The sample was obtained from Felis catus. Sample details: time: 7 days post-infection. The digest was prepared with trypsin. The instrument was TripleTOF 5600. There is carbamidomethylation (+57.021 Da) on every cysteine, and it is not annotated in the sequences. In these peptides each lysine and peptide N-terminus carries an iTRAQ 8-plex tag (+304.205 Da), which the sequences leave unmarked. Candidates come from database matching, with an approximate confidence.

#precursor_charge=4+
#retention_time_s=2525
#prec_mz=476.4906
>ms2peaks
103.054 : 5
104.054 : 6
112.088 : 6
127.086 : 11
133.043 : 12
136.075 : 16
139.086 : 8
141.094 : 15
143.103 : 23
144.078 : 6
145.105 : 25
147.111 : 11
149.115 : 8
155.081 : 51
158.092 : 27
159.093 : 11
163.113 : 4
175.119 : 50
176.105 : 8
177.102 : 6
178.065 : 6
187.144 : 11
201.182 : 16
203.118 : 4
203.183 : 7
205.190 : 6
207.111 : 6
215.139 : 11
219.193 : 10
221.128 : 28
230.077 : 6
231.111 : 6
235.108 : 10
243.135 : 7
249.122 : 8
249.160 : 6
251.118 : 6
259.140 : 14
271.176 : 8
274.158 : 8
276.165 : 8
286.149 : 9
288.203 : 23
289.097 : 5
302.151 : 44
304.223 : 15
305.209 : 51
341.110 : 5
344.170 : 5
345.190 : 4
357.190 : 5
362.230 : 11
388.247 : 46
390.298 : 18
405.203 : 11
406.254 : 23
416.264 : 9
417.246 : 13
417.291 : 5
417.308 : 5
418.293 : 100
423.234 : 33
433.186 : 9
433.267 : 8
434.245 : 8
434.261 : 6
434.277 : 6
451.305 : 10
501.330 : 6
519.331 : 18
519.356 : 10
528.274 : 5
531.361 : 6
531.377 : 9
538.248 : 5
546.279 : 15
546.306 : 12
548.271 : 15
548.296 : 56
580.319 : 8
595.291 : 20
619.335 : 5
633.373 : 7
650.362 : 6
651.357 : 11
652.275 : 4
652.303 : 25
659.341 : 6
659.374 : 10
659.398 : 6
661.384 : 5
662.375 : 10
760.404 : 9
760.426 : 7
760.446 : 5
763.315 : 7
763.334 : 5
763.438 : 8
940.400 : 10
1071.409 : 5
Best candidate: IIPGFMCQGGDFTR
Match confidence: high
Next best: none close
PTMs: only the fixed ones; Chemical formula: C77[13C]7H131N22[15N]O23S2; Calculated mass: 1901.9435 Da; Bonds covered: 8 of 13; Precursor neutral mass: 1901.933 Da; Order not shown by the fragments: P3-M6, C7-Q8, G10-D11
Matched peaks:
b1+	418.293
cleaved tag	305.209
y1+	175.119
internal-PGF	302.151
y3+	423.234
y1-NH3+	158.092
y6+	652.303
y5+	595.291
a1+	390.298
y2-NH3+	259.140
C(cam) immonium	133.043
y8+	940.400
internal-PGFM	433.186
b2+	531.377
y2+	276.165
R-NH3 immonium	112.088
M immonium	104.054
internal-GGD	230.077
y7-NH3+	763.334
y3-H2O++	203.118